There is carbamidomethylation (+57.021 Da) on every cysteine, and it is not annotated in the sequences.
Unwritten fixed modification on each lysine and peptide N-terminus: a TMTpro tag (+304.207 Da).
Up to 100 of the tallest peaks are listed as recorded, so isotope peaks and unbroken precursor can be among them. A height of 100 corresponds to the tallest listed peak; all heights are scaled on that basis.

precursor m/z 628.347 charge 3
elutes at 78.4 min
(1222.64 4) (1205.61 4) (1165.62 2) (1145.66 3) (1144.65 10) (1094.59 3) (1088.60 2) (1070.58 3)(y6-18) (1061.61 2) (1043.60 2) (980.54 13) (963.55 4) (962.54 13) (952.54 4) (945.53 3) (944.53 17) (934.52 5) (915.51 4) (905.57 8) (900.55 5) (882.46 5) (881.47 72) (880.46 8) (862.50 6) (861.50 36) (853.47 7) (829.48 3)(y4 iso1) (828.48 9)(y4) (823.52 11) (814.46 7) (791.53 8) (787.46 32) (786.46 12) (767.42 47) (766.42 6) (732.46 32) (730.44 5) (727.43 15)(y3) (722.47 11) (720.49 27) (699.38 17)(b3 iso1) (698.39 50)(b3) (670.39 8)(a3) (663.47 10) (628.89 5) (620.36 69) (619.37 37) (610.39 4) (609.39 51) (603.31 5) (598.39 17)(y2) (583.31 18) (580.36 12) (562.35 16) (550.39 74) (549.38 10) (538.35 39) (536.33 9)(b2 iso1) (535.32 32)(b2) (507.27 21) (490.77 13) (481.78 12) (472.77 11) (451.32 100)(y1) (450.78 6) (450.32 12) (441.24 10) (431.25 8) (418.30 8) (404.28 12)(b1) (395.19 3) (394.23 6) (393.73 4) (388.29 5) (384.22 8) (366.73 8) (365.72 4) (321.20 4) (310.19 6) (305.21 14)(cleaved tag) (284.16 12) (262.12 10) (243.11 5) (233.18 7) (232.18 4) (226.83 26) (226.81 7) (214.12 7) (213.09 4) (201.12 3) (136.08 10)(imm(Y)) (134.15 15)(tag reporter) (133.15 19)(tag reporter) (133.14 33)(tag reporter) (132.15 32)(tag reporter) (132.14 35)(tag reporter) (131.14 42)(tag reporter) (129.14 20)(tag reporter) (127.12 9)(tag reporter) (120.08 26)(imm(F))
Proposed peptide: VMYPPYTEFK 99%
Modified residues: only the fixed ones
Molecular formula: C78[13C]14H137N13[15N]4O22S
Calculated monoisotopic mass: 1882.0196 Da
Cleavages seen: 7 of 9
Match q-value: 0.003
Source protein: Aldehyde dehydrogenase (aldH, Q6MKW1)
Organism: Bdellovibrio bacteriovorus
Observed mass: 1882.019 Da
Probably mixed in: SDLFNVNAGIVK [z=3] - b2 507.27, y2 550.39, b3 620.36, y3 663.47, y4 720.49, b4 767.42, y5 791.53, b5 881.47, y6 905.57, b6 980.54, b8 1165.62, b9 1222.64

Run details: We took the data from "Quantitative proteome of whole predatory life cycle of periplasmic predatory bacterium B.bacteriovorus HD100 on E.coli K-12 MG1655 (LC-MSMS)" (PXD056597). The material is from Bdellovibrio bacteriovorus HD100. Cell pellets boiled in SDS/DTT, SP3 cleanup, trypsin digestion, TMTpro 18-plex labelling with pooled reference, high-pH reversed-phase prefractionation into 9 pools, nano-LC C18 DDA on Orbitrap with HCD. Sample details: strain: HD100 and K-12 MG1655; material: cell pellet; genotype: wild type; medium: Ca/HEPES buffer. Peptides were produced with trypsin as the protease. The instrument used was Orbitrap Fusion Lumos.